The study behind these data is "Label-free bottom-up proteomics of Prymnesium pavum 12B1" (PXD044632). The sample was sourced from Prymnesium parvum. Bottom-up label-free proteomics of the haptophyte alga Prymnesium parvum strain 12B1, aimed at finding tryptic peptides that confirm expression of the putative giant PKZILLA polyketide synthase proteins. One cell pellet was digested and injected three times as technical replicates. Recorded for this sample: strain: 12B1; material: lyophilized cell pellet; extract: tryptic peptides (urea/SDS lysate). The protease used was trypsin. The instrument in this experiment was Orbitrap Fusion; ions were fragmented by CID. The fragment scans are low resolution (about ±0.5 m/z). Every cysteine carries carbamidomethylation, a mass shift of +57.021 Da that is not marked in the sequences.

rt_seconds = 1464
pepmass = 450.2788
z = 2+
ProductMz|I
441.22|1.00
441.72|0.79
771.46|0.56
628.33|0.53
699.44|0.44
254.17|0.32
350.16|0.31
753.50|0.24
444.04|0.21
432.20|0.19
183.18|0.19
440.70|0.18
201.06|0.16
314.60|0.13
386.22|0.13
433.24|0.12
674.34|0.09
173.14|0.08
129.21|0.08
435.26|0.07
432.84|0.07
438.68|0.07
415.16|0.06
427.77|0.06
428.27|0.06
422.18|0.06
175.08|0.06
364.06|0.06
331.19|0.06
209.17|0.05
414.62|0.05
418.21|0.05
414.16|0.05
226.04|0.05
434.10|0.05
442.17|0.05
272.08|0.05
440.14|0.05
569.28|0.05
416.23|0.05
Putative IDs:
  KPTLEAIK (firm)
PTMs: none
Monoisotopic mass: 898.5488 Da
Intensity explained: 35%
Bond coverage: 5 of 7
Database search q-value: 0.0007
Marked peaks: {"441.22": "parent-H2O²⁺", "771.46": "y(7)", "753.50": "b(7)", "386.22": "y(7)²⁺", "674.34": "y(6)", "129.21": "y(1)-H2O", "422.18": "b(4)-H2O", "331.19": "y(3)", "209.17": "b(2)-NH3", "226.04": "b(2)", "440.14": "b(4)", "569.28": "b(5)"}